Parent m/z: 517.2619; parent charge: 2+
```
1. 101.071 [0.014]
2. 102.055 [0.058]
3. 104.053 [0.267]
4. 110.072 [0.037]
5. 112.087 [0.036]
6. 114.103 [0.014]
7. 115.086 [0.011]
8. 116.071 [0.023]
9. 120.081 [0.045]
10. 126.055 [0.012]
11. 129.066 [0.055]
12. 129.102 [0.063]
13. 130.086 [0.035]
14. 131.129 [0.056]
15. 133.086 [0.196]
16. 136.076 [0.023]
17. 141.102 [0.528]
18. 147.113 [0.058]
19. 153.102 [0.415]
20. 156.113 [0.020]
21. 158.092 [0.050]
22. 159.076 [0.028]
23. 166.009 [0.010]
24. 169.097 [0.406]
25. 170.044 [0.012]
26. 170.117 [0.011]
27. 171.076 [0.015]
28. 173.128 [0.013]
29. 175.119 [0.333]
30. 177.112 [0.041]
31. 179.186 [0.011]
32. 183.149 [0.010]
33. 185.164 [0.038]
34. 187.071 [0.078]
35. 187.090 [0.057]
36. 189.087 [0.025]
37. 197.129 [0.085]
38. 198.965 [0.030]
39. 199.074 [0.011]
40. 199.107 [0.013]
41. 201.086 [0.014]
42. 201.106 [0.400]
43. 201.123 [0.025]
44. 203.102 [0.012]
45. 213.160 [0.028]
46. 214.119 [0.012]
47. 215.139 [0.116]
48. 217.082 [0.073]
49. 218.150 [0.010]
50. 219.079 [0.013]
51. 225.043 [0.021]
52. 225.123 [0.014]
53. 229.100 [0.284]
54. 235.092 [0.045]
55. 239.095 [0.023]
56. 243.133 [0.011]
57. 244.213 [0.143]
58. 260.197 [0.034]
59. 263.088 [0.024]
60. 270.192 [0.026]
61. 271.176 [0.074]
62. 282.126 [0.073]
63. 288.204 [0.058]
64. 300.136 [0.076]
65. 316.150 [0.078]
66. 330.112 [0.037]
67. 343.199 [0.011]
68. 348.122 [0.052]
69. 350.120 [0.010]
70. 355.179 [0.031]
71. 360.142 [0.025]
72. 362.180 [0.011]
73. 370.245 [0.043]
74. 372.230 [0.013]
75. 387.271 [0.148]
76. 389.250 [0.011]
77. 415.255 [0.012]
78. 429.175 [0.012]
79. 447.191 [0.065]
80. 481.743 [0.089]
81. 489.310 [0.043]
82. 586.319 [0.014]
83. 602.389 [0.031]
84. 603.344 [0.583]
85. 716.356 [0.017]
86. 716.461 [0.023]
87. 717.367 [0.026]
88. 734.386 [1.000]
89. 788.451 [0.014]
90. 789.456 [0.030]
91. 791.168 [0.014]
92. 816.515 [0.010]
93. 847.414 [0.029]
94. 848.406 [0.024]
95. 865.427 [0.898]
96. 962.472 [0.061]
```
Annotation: E immonium at 102.06 | M immonium at 104.05 | R-17 immonium at 112.09 | a2 at 141.10 | y1-17 at 158.09 | b2 at 169.10 | y1 at 175.12 | int(VI-28) at 185.16 | int(SE-28) at 189.09 | int(PM-28) at 201.11 | int(VI) at 213.16 | int(SE) at 217.08 | int(MS) at 219.08 | int(PM) at 229.10 | int(MM-28) at 235.09 | int(MM) at 263.09 | y2-18 at 270.19 | y2-17 at 271.18 | b3-18 at 282.13 | y2 at 288.20 | b3 at 300.14 | int(SEV) at 316.15 | int(MSE-18) at 330.11 | int(MSE) at 348.12 | int(MMS) at 350.12 | int(PMM) at 360.14 | y3-17 at 370.25 | y3 at 387.27 | int(MSEV) at 447.19 | y8(2+) at 481.74 | y5-17 at 586.32 | y5 at 603.34 | y6 at 734.39 | y7-18 at 847.41 | y7-17 at 848.41 | y7 at 865.43 | y8 at 962.47
Suggested sequence: APMMSEVIR
Estimated confidence: near certain, 99%
Formula: C43H76N12O13S2
Precursor error: -0.4 ppm
Explained intensity: 73%
Protein match: Trifunctional enzyme subunit alpha, mitochondrial (HADHA, P40939)
Observed mass: 1032.509 Da

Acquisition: The sample originates from Homo sapiens. Sample conditions: material: primary macrophages; treatment: uninfected; time: 6 h; extract: phosphopeptide enrichment (iron affinity); method: Q Exactive positive DDA top10 HCD, 110 min gradient. The peptide ions were fragmented by HCD.